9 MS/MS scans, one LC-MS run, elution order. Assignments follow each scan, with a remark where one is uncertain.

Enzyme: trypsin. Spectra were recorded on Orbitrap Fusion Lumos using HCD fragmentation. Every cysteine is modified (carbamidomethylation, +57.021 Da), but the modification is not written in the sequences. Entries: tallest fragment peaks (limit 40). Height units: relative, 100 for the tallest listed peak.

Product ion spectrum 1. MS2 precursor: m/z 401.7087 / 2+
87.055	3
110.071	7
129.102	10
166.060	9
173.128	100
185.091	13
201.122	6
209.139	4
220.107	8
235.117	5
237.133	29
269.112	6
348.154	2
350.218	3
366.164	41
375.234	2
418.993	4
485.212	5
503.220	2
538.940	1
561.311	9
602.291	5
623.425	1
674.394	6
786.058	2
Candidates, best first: unassigned

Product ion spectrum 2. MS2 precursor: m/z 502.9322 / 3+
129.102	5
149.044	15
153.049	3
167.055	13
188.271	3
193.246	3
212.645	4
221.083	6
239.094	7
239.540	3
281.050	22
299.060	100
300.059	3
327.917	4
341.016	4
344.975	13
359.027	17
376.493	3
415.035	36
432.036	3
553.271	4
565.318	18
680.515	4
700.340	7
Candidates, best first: {"HVGGTTFLEPVGHR": 0.60, "none of these": 0.40}
Identified fragments: 565.318 -> y5 | 553.271 -> b6 | 700.340 -> b7

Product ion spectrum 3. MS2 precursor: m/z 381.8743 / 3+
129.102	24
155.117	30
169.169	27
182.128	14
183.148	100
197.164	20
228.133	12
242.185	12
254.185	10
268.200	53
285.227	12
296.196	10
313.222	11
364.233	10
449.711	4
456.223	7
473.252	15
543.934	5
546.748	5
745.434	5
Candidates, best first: unassigned

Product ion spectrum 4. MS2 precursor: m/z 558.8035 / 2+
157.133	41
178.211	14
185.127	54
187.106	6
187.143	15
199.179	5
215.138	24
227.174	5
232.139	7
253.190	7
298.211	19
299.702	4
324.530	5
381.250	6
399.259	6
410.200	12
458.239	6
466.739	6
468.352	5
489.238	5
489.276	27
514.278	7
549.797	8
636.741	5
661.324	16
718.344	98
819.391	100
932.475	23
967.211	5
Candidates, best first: {"LALAASTQADR": 0.45, "none of these": 0.55}
Identified fragments: 489.238 -> y4 | 819.391 -> y8 | 410.200 -> y8++ | 932.475 -> y9 | 466.739 -> y9++ | 185.127 -> b2 | 298.211 -> b3 | 157.133 -> a2 | 549.797 -> prec-H2O++

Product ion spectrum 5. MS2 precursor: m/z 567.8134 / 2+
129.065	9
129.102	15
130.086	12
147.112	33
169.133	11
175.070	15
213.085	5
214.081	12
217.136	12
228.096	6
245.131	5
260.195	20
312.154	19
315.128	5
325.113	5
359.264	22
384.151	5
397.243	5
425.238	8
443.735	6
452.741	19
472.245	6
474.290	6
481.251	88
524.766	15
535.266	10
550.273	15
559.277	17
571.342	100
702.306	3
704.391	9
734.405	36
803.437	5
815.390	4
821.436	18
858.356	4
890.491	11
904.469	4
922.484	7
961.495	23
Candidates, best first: {"LMSVIQGATSK": 0.55, "none of these": 0.45}
Identified fragments: 147.112 -> y1 | 704.391 -> y7 | 890.491 -> y9 | 245.131 -> b2 | 129.102 -> y1-H2O | 130.086 -> y1-NH3 | 217.136 -> a2

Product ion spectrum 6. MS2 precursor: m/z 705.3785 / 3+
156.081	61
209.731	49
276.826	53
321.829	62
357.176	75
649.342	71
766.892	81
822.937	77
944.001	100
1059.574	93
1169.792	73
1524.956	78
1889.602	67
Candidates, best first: {"LNELLAYHTGQDLETIKR": 0.90}
Identified fragments: 1059.574 -> y9 | 649.342 -> y11++ | 822.937 -> y14++ | 944.001 -> y16++ | 357.176 -> b3

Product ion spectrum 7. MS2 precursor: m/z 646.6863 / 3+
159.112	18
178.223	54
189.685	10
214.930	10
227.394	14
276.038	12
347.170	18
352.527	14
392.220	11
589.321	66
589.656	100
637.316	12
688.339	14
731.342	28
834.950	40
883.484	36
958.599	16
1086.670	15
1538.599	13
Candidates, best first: {"TAPGGYPHAQSLQLGSLIK": 0.60, "none of these": 0.40}
Identified fragments: 958.599 -> y9 | 1086.670 -> y10 | 834.950 -> y16++ | 883.484 -> y17++ | 589.321 -> y17+++ | 589.656 -> y17+++ isotope

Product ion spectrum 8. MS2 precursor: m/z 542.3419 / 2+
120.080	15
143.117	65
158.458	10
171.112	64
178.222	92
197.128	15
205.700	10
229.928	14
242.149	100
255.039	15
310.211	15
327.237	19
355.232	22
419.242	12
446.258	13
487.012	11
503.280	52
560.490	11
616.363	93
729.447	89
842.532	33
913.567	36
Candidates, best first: {"QLLIEGVIAK": 0.90}
Identified fragments: 616.363 -> y6 | 729.447 -> y7 | 842.532 -> y8 | 242.149 -> b2 | 355.232 -> b3 | 327.237 -> a3

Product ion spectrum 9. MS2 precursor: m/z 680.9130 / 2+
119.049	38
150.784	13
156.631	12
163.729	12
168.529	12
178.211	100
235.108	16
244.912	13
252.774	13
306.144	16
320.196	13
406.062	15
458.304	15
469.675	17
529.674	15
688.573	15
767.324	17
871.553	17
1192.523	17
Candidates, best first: {"AYAALGATVLLLGK": 0.60, "none of these": 0.40}
Identified fragments: 871.553 -> y9 | 235.108 -> b2 | 306.144 -> b3